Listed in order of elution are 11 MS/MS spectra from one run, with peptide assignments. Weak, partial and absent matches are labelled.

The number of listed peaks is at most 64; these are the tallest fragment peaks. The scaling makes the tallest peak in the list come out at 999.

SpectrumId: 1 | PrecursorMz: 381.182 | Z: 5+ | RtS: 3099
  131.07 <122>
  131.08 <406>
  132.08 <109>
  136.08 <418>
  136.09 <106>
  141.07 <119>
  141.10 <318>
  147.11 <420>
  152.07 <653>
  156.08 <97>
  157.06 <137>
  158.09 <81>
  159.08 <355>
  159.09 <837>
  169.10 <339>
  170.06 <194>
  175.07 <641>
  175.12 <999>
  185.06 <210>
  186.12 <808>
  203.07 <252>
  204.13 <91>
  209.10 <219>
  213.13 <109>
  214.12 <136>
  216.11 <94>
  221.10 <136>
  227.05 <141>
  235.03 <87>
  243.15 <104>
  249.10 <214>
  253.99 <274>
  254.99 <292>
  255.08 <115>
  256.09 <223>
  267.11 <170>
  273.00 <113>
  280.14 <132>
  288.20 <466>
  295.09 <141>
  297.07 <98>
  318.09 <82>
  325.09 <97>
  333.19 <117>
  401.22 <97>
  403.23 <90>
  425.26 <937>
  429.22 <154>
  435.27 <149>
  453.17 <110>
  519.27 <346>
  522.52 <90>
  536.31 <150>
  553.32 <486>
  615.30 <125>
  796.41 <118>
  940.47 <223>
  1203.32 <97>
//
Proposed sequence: NVDSAAHEHGSGWQHLR at M+1
Estimated probability: 90%
Fragment assignments: y1 = 175.12, y2 = 288.20, y3 = 425.26, y3++ = 213.13, y4 = 553.32, y6 = 796.41, y8 = 940.47, b2 = 214.12, y1-NH3 = 158.09, a2 = 186.12, int. AAH = 280.14, imm W = 159.09

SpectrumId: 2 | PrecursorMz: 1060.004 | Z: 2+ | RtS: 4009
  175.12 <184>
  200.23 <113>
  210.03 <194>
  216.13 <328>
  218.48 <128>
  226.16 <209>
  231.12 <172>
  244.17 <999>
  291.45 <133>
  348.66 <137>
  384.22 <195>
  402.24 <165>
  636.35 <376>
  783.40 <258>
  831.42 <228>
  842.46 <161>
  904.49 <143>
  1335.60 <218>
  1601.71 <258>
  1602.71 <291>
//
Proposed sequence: STISKHELFDEENADGTPK at M+1
Estimated probability: 60%
Fragment assignments: y2 = 244.17, y4 = 402.24, y12 = 1335.60, b7 = 783.40, b14 = 1601.71, y2-H2O = 226.16, y4-H2O = 384.22, b6-H2O = 636.35, int. SK = 216.13, b14 M+1 = 1602.71

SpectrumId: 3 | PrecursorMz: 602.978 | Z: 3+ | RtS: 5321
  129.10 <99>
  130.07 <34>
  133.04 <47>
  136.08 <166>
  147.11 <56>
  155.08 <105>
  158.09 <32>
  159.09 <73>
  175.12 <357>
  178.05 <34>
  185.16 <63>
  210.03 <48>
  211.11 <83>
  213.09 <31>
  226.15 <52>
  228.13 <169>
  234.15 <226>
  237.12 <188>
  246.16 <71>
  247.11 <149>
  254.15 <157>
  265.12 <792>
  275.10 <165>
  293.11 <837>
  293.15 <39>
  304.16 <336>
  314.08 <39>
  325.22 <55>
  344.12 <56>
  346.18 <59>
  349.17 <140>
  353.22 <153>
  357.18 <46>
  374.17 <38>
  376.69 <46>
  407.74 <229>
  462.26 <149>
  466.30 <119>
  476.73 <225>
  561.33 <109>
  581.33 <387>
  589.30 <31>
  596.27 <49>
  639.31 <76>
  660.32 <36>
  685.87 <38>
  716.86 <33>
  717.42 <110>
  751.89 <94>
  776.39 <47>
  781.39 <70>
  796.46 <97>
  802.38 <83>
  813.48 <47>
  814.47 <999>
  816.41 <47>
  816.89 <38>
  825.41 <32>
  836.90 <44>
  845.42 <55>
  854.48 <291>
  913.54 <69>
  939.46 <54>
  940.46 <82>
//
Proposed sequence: VQELLRDAERYEER at M+1
Estimated probability: 99%
Fragment assignments: y1 = 175.12, y2 = 304.16, y4 = 596.27, y5++ = 376.69, y7++ = 476.73, b2 = 228.13, b3 = 357.18, b7 = 854.48, b12++ = 751.89, b13++ = 816.41, y1-NH3 = 158.09, y10-NH3++ = 660.32, y11-NH3++ = 716.86, y12-NH3++ = 781.39, y13-NH3++ = 845.42, b2-NH3 = 211.11, imm Y = 136.08

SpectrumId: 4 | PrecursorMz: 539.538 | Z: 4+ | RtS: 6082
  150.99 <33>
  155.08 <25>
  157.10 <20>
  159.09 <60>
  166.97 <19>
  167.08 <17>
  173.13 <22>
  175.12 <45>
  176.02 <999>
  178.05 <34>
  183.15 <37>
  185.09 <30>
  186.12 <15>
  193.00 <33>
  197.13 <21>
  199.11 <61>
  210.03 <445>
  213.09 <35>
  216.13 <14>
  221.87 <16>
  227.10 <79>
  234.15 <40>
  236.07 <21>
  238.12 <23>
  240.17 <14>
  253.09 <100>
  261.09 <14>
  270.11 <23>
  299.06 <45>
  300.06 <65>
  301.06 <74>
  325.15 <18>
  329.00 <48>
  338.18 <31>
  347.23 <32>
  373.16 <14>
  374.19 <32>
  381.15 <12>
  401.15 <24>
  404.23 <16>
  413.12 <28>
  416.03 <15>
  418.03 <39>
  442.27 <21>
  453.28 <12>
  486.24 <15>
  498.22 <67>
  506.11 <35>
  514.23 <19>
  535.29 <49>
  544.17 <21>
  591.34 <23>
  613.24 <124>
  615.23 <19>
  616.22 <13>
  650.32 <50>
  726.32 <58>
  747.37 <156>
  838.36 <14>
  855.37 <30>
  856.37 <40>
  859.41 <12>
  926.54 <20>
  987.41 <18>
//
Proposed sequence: KLAEGKLWPSAPEPDGMLSK at M+1
Estimated probability: 90%
Fragment assignments: y2 = 234.15, y3 = 347.23, y5 = 535.29, y6 = 650.32, y7 = 747.37, y7++ = 374.19, b4 = 442.27, b8 = 926.54, b11++ = 591.34, y2-H2O = 216.13, imm W = 159.09

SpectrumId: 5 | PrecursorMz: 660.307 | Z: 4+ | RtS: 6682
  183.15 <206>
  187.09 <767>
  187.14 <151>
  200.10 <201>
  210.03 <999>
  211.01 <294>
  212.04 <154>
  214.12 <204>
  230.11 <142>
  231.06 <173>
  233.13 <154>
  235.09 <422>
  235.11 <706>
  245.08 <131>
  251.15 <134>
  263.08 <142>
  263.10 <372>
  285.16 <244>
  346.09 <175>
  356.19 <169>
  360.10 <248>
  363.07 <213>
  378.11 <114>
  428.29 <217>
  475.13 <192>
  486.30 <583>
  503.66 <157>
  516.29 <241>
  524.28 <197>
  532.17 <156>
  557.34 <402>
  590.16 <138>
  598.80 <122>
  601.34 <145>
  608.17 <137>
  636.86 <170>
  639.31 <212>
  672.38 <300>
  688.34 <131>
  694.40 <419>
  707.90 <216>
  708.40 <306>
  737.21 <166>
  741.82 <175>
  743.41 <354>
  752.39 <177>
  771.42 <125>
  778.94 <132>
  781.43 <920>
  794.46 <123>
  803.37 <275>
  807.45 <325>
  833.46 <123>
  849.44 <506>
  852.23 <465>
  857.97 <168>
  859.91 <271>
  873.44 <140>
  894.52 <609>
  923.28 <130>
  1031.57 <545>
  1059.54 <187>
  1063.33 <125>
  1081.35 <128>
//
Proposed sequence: MMDDDEDATGAAAAAAVHLSHAPTLR at M+1
Estimated probability: 99%
Fragment assignments: y4 = 486.30, y5 = 557.34, y6 = 694.40, y7 = 781.43, y8 = 894.52, y9 = 1031.57, y9++ = 516.29, y11++ = 601.34, y12++ = 636.86, y13++ = 672.38, y14++ = 707.90, y15++ = 743.41, y16++ = 778.94, y17++ = 807.45, y18++ = 857.97, b3 = 378.11, b5 = 608.17, b6 = 737.21, b7 = 852.23, b8 = 923.28, b10 = 1081.35, b2-H2O = 245.08, b3-H2O = 360.10, b4-H2O = 475.13, b5-H2O = 590.16, b10-H2O = 1063.33, a2 = 235.09, int. GAA = 200.10, int. AAA = 214.12, int. ATG = 230.11, int. DD = 231.06, int. HL = 251.15, int. AAAA = 285.16, int. DDD = 346.09, y14++ M+1 = 708.40

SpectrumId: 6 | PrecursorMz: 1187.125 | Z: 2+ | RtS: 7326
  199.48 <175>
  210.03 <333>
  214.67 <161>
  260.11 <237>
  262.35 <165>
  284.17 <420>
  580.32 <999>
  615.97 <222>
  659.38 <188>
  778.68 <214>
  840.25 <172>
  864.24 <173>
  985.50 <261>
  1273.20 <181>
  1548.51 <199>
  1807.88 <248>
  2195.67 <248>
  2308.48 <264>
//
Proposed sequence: LSPAPVHGLTLWDIEYPAQHK at M+1
Estimated probability: 60%
Fragment assignments: y2 = 284.17, y5 = 580.32, y8 = 985.50, y15 = 1807.88

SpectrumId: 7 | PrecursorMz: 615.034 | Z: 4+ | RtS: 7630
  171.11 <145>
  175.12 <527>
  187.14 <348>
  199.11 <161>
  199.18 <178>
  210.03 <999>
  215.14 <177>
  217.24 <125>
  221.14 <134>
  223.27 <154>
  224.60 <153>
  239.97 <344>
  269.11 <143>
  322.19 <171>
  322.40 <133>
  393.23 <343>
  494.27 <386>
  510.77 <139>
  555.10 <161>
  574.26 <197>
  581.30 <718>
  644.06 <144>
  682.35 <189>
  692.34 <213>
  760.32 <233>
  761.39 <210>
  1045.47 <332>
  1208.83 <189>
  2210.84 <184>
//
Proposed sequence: NRTSDGEVWHMFTDPTSTAFR at M+2
Estimated probability: 90%
Fragment assignments: y1 = 175.12, y2 = 322.19, y3 = 393.23, y4 = 494.27, y5 = 581.30, y6 = 682.35, b5 = 574.26, b7 = 760.32, b9 = 1045.47, y7-H2O = 761.39, int. PT-CO = 171.11, int. PT = 199.11, int. HM = 269.11

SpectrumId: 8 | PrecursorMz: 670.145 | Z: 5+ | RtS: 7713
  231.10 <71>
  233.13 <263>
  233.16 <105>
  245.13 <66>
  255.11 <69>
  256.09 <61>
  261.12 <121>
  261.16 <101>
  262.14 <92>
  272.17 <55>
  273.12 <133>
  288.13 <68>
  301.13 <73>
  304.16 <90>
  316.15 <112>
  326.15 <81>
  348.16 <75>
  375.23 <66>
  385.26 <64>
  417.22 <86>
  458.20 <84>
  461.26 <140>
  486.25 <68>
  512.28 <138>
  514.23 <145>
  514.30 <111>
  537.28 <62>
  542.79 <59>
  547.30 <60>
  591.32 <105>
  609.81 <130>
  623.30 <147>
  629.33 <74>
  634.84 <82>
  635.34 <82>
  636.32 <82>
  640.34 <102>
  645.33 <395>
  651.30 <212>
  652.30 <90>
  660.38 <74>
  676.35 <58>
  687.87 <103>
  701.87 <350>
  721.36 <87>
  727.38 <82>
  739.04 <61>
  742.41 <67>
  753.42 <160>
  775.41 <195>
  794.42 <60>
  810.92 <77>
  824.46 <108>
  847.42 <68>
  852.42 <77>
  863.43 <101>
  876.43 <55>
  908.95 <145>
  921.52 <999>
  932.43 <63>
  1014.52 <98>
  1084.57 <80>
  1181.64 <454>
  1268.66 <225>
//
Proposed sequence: KVFDRESIQDALFASGGAGQSPYPALQHIDK at M+1
Estimated probability: 99%
Fragment assignments: y2 = 262.14, y3 = 375.23, y4 = 512.28, y5 = 640.34, y6 = 753.42, y7 = 824.46, y8 = 921.52, y8++ = 461.26, y9 = 1084.57, y9++ = 542.79, y10 = 1181.64, y10++ = 591.32, y11 = 1268.66, y11++ = 634.84, y13++ = 727.38, y17++ = 863.43, b6 = 775.41, b10++ = 609.81, b11++ = 645.33, b12++ = 701.87, b14++ = 810.92, y5-NH3 = 623.30, b5-NH3 = 629.33, b11-H2O++ = 636.32, int. PY-CO = 233.13, int. LF-CO = 233.16, int. GQS-H2O = 255.11, int. PY = 261.12, int. LF = 261.16, int. GQS = 273.12, int. SPY = 348.16, int. PALQH = 547.30, int. PALQHI = 660.38, y11++ M+1 = 635.34

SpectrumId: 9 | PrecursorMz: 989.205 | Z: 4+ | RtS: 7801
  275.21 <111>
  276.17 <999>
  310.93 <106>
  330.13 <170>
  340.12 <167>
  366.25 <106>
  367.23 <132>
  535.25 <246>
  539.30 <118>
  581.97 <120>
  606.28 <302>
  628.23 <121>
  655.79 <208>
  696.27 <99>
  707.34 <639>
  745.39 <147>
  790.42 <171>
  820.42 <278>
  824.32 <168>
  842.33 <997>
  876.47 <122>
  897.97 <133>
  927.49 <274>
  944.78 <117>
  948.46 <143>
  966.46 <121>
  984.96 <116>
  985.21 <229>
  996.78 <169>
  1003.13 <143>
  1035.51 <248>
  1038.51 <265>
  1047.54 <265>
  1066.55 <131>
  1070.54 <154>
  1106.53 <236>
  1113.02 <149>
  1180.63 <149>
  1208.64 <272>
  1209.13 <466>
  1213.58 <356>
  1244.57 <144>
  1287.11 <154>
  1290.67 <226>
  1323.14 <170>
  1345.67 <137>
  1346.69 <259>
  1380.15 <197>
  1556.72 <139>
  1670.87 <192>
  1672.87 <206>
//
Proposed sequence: HSDAESSGAPKQNAFGFMDADRLDDLAASQLTASGDTR at M+1
Estimated probability: 65%
Close rivals: HSDAESSGAPKQN[Deamidated]AFGFMDADRLDDLAASQLTASGDTR (prob. 20%)
Either deamidation, or the instrument picked a heavier isotope.
Fragment assignments (top candidate): y2 = 276.17, y5 = 535.25, y6 = 606.28, y7 = 707.34, y8 = 820.42, y9 = 948.46, y10 = 1035.51, y11 = 1106.53, y13 = 1290.67, y23++ = 1213.58, y24++ = 1287.11, b3 = 340.12, b9 = 842.33, b9-H2O = 824.32, int. PKQNA = 539.30

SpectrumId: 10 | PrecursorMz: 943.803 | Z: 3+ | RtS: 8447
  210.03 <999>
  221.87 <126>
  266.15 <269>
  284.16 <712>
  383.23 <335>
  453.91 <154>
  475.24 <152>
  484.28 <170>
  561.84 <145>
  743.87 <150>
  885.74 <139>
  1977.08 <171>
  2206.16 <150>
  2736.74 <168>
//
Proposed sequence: SPVVTPEVAAMAATAWLLNRC[Carbamidomethyl]DNWR at M+1
Estimated probability: 55%
Fragment assignments: y3 = 475.24, b3 = 284.16, b4 = 383.23, b5 = 484.28, b3-H2O = 266.15

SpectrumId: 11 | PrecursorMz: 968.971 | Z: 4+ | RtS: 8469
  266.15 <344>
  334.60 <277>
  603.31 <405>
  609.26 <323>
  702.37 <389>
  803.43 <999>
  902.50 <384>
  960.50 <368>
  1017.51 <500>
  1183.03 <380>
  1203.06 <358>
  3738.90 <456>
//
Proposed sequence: DTGAPVQADC[Carbamidomethyl]TVDGTGALASLHYGAPVSAADVTVEDALR at M+2
Estimated probability: 60%
Fragment assignments: y5 = 603.31, y6 = 702.37, y7 = 803.43, y8 = 902.50, y9 = 1017.51

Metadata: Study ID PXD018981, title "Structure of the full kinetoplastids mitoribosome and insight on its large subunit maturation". Organisms in this study: Leishmania tarentolae and Trypanosoma cruzi cruzi. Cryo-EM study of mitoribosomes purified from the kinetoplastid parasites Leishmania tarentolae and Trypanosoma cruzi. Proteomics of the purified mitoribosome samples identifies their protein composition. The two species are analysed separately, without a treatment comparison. Cleaved with trypsin. Fragmentation by HCD; spectra measured on Q Exactive.